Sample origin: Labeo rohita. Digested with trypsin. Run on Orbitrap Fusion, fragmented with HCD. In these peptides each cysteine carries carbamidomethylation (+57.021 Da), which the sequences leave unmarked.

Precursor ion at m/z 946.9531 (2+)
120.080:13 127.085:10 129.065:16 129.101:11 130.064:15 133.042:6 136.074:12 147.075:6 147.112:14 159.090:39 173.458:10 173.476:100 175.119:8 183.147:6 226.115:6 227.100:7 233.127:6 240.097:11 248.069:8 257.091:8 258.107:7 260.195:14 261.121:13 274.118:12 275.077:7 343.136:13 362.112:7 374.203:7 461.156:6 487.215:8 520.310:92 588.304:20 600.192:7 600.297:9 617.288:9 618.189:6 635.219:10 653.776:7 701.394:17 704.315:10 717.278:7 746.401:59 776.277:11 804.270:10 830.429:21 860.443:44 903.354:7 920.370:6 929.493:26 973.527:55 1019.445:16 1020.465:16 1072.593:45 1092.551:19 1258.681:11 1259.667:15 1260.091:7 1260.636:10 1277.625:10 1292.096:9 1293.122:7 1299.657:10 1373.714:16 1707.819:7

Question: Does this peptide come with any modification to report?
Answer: No modification to report.

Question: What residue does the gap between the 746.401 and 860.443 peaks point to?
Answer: Gap of 114.042 observed, consistent with residue mass 114.043 for asparagine (N).

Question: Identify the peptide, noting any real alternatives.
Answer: WSSCNWVLNPEPYIK [near certain, 99%]

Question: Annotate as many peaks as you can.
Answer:
147.112  y1+
260.195  y2+
520.310  y4+
746.401  y6+
860.443  y7+
973.527  y8+
1072.593  y9+
1258.681  y10+
274.118  b2+
635.219  b5+
920.370  b7+
129.101  y1-H2O+
343.136  b3-H2O+
618.189  b5-NH3+
804.270  b6-NH3+
227.100  PE internal
233.127  PY-CO internal
248.069  SC internal
261.121  PY internal
275.077  CN internal
362.112  SCN internal
374.203  PYI internal
461.156  CNW internal
487.215  PEPY internal
600.297  PEPYI internal
133.042  imm C(cam)
136.074  imm Y
159.090  imm W